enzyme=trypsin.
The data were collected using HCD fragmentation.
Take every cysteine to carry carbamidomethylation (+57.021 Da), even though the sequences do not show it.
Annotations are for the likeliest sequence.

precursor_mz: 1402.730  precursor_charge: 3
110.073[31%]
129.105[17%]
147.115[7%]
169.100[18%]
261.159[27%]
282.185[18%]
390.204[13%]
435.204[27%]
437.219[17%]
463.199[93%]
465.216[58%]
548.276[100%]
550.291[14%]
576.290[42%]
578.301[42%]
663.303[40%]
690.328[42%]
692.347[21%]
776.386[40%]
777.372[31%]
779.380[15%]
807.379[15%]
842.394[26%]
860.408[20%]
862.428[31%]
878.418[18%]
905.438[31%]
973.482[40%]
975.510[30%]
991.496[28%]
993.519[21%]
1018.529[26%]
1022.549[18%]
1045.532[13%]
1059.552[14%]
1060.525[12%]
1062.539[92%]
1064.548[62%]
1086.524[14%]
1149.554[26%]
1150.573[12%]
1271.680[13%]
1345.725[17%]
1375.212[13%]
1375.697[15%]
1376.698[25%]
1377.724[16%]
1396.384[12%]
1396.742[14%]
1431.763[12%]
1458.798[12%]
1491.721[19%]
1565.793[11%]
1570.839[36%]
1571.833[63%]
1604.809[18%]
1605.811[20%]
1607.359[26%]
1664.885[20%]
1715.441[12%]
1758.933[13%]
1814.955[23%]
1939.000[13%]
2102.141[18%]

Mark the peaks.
[(147.115, "y1 +K"), (261.159, "y2 +N"), (390.204, "y3 +E"), (548.276, "y5 +GT"), (663.303, "y6 +D"), (776.386, "y7 +L"), (905.438, "y8 +E"), (1018.529, "y9 +L"), (1149.554, "y10 +M"), (1376.698, "y12 +NL"), (1491.721, "y13 +D"), (1604.809, "y14 +L"), (1571.833, "y29++"), (1607.359, "y30++ +A"), (1814.955, "y34++"), (465.216, "b4"), (578.301, "b5 +I"), (692.347, "b6 +N"), (779.380, "b7 +S"), (993.519, "b9 +TI"), (1064.548, "b10 +A"), (1345.725, "b13 +PAL"), (1458.798, "b14 +I"), (129.105, "y1-H2O"), (1150.573, "y20-NH3++"), (862.428, "b8-H2O"), (975.510, "b9-H2O"), (437.219, "a4"), (1396.742, "prec-H2O+++"), (169.100, "int. AP"), (282.185, "int. IAP"), (110.073, "immonium H"), (1605.811, "y14 iso1")]

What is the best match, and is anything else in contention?
1. [Acetyl]-AVDHINSTIAPALISSGLSVVEQEKLDNLMLELDGTENK, probability 99%

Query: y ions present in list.
y1, y2, y3, y5, y6, y7, y8, y9, y10, y12, y13, y14, y29, y30 and y34.